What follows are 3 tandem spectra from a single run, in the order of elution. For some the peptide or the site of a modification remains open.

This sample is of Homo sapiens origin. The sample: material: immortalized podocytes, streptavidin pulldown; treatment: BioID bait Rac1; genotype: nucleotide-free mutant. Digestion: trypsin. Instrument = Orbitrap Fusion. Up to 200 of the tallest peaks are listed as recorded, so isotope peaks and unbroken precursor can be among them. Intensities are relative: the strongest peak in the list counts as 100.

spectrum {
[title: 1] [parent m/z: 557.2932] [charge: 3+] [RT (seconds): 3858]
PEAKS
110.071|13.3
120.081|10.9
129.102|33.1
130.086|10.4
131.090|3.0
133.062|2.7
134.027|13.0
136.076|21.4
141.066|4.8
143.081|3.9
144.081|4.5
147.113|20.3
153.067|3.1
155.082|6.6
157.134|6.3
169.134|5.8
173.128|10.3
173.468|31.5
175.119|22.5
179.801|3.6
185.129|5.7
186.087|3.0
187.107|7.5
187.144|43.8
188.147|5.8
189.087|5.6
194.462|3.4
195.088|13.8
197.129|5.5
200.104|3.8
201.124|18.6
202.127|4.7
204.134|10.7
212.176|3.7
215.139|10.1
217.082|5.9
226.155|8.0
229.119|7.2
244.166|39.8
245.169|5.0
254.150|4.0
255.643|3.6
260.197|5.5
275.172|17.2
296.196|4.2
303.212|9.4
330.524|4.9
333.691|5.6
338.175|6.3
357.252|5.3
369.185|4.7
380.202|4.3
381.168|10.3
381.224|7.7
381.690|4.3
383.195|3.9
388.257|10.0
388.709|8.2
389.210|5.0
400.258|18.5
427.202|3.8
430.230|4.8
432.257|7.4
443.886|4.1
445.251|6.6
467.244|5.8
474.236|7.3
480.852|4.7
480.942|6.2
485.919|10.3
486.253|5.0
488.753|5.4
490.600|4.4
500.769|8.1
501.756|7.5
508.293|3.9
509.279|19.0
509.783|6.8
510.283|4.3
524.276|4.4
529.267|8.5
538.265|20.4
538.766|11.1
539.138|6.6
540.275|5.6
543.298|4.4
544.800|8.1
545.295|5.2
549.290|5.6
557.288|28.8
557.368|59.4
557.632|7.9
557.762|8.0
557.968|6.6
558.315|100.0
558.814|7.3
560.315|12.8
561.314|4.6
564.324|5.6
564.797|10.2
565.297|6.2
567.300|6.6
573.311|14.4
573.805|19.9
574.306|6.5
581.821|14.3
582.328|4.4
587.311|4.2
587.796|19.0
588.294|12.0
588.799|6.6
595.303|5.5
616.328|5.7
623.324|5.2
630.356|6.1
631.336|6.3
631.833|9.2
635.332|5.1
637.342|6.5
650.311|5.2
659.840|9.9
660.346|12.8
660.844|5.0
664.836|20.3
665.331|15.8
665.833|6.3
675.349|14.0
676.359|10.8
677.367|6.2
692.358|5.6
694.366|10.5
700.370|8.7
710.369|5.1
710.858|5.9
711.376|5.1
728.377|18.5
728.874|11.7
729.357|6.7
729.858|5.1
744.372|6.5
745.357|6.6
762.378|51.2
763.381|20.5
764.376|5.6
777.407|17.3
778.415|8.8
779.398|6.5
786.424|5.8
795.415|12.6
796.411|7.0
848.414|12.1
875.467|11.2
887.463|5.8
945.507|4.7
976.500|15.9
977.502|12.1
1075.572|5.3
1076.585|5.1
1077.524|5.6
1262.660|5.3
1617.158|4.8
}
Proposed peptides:
#1 TLGHWVTISDQEKR | confident
Cleavages seen: 11 of 13 | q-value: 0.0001
Fragment ions:
175.119,y1
303.212,y2
432.257,y3
560.315,y4
675.349,y5
338.175,y5++
762.378,y6
381.690,y6++
875.467,y7
976.500,y8
488.753,y8++
1075.572,y9
631.336,y10++
728.377,y12++
485.919,y12+++
215.139,b2
595.303,b5
694.366,b6
795.415,b7
543.298,y4-NH3
744.372,y6-H2O
745.357,y6-NH3
197.129,b2-H2O
254.150,b3-H2O
777.407,b7-H2O
187.144,a2
244.166,a3
567.300,a5
381.168,int(GHW)
110.071,immonium H
188.147,a2 iso1
245.169,a3 iso1
486.253,y12+++ iso1
561.314,y4 iso1
631.833,y10++ iso1
728.874,y12++ iso1
763.381,y6 iso1
778.415,b7-H2O iso1
796.411,b7 iso1
977.502,y8 iso1

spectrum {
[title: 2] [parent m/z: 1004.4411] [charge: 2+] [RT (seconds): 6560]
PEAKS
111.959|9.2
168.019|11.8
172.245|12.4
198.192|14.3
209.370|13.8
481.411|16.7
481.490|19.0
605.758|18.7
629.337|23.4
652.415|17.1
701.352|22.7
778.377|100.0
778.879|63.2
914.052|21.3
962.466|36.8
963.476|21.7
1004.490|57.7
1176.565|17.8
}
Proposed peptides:
#1 SFGC(cm)PGPQDVGEFPEEVR | possible
Fragment ions:
629.337,y5
962.466,y8
1176.565,y10
778.377,y14++
778.879,y14++ iso1
963.476,y8 iso1

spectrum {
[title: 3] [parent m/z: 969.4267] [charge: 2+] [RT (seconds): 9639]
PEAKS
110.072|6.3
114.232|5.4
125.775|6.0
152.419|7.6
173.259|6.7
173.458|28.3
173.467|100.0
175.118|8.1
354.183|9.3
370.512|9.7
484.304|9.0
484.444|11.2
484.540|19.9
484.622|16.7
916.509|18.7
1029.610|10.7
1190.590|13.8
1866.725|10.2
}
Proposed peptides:
#1 DC(cm)GEDGLC(cm)ISDLVLDVR | probable
Cleavages seen: 4 of 16 | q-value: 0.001
Fragment ions:
175.118,y1
916.509,y8
1029.610,y9
1190.590,y10